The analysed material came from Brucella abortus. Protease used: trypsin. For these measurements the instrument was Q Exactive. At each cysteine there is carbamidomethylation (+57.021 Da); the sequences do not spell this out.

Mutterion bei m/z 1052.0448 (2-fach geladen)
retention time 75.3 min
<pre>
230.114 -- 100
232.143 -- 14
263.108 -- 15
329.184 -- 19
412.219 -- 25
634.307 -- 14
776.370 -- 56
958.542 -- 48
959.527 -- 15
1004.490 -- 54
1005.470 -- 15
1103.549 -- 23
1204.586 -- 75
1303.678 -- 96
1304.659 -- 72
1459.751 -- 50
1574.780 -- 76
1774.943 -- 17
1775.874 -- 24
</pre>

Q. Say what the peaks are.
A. 232.143 is y2, 634.307 is y6, 776.370 is y8, 1004.490 is y10, 1103.549 is y11, 1204.586 is y12, 1303.678 is y13, 1459.751 is y15, 1574.780 is y16, 230.114 is b2, 329.184 is b3, 412.219 is b4-H2O

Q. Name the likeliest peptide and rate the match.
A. TQVTVDGVVTVIDAAAMAEGR 99%

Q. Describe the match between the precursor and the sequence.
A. +3.5 ppm, based on a calculated m/z of 1052.0412.

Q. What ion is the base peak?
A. m/z 230.114 is b2: the first 2 residues (TQ), charge 1+.